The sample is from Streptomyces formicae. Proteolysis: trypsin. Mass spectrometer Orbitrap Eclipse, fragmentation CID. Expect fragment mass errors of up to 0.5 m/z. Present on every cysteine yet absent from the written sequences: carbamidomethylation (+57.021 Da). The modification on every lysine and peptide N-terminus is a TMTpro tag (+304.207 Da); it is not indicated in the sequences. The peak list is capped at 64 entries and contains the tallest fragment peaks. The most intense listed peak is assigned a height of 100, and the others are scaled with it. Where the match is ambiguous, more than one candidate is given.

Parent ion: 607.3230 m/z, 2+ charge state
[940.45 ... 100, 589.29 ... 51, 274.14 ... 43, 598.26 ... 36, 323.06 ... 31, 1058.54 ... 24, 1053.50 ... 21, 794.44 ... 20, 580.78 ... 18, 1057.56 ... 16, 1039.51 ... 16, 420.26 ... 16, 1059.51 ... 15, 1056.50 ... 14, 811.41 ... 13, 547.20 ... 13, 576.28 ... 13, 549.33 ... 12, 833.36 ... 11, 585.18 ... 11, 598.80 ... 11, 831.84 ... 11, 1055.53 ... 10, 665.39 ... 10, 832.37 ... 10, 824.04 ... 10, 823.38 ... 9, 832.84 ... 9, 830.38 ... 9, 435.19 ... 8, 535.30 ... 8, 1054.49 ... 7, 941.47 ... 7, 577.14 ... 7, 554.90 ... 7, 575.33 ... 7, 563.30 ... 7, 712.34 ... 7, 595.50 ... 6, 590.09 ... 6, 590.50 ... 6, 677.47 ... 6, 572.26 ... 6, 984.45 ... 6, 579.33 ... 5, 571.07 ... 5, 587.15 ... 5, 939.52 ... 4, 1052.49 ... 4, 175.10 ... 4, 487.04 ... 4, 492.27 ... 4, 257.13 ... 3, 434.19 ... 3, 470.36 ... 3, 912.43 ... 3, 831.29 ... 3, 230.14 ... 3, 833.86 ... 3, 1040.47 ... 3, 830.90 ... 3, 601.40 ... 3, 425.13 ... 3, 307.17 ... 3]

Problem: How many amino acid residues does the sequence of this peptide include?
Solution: 7 residues long.

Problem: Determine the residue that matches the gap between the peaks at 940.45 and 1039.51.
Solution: A difference of 99.06 is observed; it matches valine (V), residue mass 99.07.

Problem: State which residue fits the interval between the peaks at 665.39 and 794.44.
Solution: The separation is 129.05, consistent with glutamate (E) at residue mass 129.04.

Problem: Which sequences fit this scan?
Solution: DEYVEVR - almost certain

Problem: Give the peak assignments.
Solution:
940.45: b5
274.14: y2
598.26: p-H2O++
794.44: y6
1039.51: b6
420.26: b1
811.41: b4
549.33: b2
665.39: y5
941.47: b5 isotope
712.34: b3
175.10: y1
257.13: y2-NH3
912.43: a5
1040.47: b6 isotope

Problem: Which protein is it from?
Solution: Probable succinyl-diaminopimelate desuccinylase (KY5_0940c, A0A291Q371), residues 376 to 382.

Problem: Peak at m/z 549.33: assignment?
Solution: The ion b2 accounts for m/z 549.33: the first 2 residues (DE), charge 1+.